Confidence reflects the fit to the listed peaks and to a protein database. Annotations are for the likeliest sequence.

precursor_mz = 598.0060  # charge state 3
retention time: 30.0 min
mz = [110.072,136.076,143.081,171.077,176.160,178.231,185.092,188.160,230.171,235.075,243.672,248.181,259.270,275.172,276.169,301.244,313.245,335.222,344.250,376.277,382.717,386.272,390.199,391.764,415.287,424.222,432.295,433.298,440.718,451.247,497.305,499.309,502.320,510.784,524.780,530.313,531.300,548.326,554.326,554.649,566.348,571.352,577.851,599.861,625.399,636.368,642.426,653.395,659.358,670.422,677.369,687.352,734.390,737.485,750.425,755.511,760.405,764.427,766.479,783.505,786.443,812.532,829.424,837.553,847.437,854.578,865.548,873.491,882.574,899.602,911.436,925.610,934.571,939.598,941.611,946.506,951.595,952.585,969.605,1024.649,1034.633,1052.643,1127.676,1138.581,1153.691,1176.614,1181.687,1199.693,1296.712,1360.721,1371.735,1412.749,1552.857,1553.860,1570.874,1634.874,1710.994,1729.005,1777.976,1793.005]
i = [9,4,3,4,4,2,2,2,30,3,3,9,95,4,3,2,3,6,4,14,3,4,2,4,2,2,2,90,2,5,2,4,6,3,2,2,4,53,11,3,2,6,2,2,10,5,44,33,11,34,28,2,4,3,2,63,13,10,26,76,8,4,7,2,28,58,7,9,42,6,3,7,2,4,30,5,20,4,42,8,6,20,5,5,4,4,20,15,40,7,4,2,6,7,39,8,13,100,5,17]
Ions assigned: intact tag (230.171); y1 (376.277); b1 (386.272); y2-H2O (415.287); y2 (433.298); b2-NH3 (497.305); y3-NH3 (530.313); b3-NH3 (554.326); b3 (571.352); a4 (642.426); b4-NH3 (653.395); y4-NH3 (659.358); b4 (670.422); a5 (755.511); b5-NH3 (766.479); b5 (783.505); a6 (854.578); b6-NH3 (865.548); b6 (882.574); a7 (941.611); b7-H2O (951.595); b7-NH3 (952.585); b7 (969.605); b8-CH4SO (1052.643); b9-CH4SO (1181.687)
Putative peptide: [TMT6plex]-RQGVLVSM[Oxidation]ENGK[TMT6plex] (prob. 90%)
Theoretical neutral mass: 1791.0078 Da
Precursor mass error: -6.5 ppm
Explained intensity: 49%
Protein match: Large ribosomal subunit assembly factor BipA (bipA, O07631)
Residues: 486-497
Precursor neutral mass: 1790.996 Da

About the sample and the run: Sampled organism(s): Bacillus subtilis PY79. Experimental condition: strain: PY79; material: mature spores; extract: high pH reversed-phase peptide fraction; fraction: 4. Proteins were proteolysed with trypsin. Note that the instrument was Orbitrap Fusion.